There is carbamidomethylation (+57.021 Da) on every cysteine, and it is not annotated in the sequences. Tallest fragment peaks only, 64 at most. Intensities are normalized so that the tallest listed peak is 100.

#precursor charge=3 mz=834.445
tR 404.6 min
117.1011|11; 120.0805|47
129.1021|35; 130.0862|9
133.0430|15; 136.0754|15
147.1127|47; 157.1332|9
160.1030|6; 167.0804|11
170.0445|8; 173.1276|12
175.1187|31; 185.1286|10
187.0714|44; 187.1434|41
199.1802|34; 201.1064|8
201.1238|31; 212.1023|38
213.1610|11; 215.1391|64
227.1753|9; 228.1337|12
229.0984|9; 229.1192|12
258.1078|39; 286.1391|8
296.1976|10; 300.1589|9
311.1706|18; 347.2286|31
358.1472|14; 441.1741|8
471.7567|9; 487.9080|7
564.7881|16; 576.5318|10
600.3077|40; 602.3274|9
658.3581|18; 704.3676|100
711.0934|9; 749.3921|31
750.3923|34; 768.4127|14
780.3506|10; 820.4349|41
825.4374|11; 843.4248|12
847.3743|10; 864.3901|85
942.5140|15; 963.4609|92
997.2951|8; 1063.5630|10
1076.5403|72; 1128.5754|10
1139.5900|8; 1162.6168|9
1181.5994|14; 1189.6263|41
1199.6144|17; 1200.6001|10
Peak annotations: 147.1127 = y1+ +K; 347.2286 = y3+ +TV; 704.3676 = y6+ +PME; 864.3901 = y7+ +C; 963.4609 = y8+ +V; 1076.5403 = y9+ +I; 1189.6263 = y10+ +L; 215.1391 = b2+ +TL; 658.3581 = b6+; 843.4248 = b9+ +GAG; 942.5140 = b10+ +V; 1128.5754 = b12+ +GE; 1199.6144 = b13+ +A; 129.1021 = y1-H2O+; 130.0862 = y1-NH3+; 847.3743 = y7-NH3+; 768.4127 = b8-H2O+; 825.4374 = b9-H2O+; 1181.5994 = b13-H2O+; 187.1434 = a2+; 157.1332 = int. AI-CO; 173.1276 = int. TV-CO; 185.1286 = int. AI; 187.0714 = int. GE; 199.1802 = int. LL-CO; 201.1064 = int. PM-CO; 201.1238 = int. TV; 213.1610 = int. IV; 227.1753 = int. LL; 228.1337 = int. GLG; 229.0984 = int. PM; 258.1078 = int. GEA; 286.1391 = int. VGE; 133.0430 = imm C(cam)
Suggested sequence: TLLCGLGAGVGEAILIVCPMETVK - high, 99%
Modifications: only the fixed ones
Molecular formula: C109H189N27O33S3
Matched intensity: 66%
Bonds covered: 13 of 23
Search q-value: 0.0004
Observed mass: 2500.313 Da
Residues the ladder does not order: T1-L2, L3-L6, G7-G9, G11-E12, P19-E21, T22-V23

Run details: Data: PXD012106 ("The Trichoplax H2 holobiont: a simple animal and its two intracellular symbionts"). The sample analysed here came from Trichoplax sp. H2. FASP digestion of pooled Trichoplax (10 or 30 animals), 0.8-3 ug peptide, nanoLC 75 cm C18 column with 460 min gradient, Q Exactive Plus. Sample conditions: material: whole animals. Digestion was done with trypsin. The fragmentation method was HCD.